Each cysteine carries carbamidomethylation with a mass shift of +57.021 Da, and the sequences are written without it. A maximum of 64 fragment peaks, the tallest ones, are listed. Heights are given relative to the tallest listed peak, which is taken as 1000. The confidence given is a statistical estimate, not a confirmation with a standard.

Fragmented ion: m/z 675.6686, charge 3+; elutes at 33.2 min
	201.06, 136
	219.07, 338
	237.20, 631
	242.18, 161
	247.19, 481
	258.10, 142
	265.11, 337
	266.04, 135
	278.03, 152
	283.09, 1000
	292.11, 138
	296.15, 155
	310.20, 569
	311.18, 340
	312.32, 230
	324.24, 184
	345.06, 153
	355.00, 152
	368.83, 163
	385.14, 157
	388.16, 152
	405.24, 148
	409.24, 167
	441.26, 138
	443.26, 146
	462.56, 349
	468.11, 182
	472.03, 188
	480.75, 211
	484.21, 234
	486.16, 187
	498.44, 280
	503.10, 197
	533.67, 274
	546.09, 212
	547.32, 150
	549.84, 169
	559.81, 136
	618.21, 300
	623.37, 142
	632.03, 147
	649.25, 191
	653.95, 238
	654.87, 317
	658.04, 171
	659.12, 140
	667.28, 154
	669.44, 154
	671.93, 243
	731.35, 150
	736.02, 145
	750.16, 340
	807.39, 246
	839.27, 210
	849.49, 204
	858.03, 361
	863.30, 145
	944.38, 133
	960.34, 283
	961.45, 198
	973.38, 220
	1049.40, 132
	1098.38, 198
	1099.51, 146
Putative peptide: M[Oxidation]YTGTILMHQTSVHVYK (confidence 90%); else MYTGTILM[Oxidation]HQTSVHVYK (confidence 5%)
Calculated mass: 2023.9860 Da
Precursor error: -1.0 ppm
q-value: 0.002
From protein: Putative aminopeptidase YhfE (yhfE, O07603)
Taxon: Bacillus subtilis
Measured neutral mass: 2023.984 Da
Order not fixed by the main ion series: M1-Y2, G4-T5, L7-M8, H9-H14, Y16-K17
Identified fragments, taking the likeliest candidate: {"a2": 283.09, "y2-H2O": 292.11, "y2": 310.20, "y3": 409.24, "y12+++": 486.16, "y9++": 549.84, "y11++": 671.93, "y14++": 807.39, "y15++": 858.03}

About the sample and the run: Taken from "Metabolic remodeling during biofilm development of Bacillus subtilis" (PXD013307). Species sampled: Bacillus subtilis subsp. subtilis NCIB 3610 = ATCC 6051 = DSM 10. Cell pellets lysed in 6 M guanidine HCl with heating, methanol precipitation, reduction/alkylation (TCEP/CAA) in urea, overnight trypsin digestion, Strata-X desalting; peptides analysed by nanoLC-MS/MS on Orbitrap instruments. Sample conditions: strain: NCIB 3610; material: pellicle biofilm cells; time: 32 h. The digest was prepared with trypsin. Fragmentation by HCD. Low-resolution MS/MS; allow 0.5 m/z on fragment masses.